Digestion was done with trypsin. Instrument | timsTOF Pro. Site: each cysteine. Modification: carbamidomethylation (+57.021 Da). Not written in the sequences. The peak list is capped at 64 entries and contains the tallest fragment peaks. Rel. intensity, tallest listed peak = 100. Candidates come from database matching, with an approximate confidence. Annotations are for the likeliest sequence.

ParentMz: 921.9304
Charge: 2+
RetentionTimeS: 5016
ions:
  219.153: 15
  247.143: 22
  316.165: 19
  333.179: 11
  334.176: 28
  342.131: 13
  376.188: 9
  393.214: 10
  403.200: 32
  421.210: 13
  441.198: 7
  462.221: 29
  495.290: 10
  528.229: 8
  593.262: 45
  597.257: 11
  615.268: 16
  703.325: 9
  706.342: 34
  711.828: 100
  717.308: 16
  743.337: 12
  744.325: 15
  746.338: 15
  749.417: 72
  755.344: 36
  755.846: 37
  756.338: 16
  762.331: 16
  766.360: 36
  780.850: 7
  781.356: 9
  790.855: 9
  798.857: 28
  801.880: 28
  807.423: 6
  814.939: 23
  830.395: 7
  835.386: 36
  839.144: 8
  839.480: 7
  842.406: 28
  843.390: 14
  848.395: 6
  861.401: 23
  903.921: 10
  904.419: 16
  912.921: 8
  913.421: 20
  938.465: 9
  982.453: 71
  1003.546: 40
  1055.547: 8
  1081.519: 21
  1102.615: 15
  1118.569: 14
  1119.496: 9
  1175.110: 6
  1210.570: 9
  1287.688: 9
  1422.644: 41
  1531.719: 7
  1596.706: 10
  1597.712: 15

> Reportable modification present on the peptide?
None to report.

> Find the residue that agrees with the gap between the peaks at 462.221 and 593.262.
The difference is 131.041, which corresponds to methionine (M), residue mass 131.040.

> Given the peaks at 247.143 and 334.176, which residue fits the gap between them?
Subtraction gives 87.033, which matches the residue mass of serine (S) (87.032).

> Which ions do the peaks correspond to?
219.15 = a2, 247.14 = b2, 316.17 = b3-H2O, 333.18 = y3, 334.18 = b3, 342.13 = int PDE, 376.19 = int EVF, 393.21 = a4, 403.20 = b4-H2O, 421.21 = b4, 441.20 = int PDEV, 462.22 = y4, 593.26 = y5, 706.34 = y6, 711.83 = y12(2+), 717.31 = int PDEVFE, 744.33 = b7-H2O, 746.34 = y13-H2O(2+), 755.34 = y13(2+), 755.85 = y13(2+) 13C, 762.33 = b7, 798.86 = y14(2+), 835.39 = y7, 843.39 = b8-H2O, 848.40 = y15(2+), 861.40 = b8, 912.92 = prec-H2O(2+), 913.42 = prec-NH3(2+), 982.45 = y8, 1081.52 = y9, 1119.50 = b10-H2O, 1210.57 = y10, 1422.64 = y12, 1596.71 = y14, 1597.71 = y14 13C

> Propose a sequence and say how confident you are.
1) FVSSPDEVFEIMEEGK (99%)

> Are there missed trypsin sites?
Missed sites: 0.

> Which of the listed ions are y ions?
y3, y4, y5, y6, y7, y8, y9, y10, y12, y13, y14 and y15.

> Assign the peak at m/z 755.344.
Identity of m/z 755.344: y13(2+) - the last 13 residues (SPDEVFEIMEEGK), charge 2+.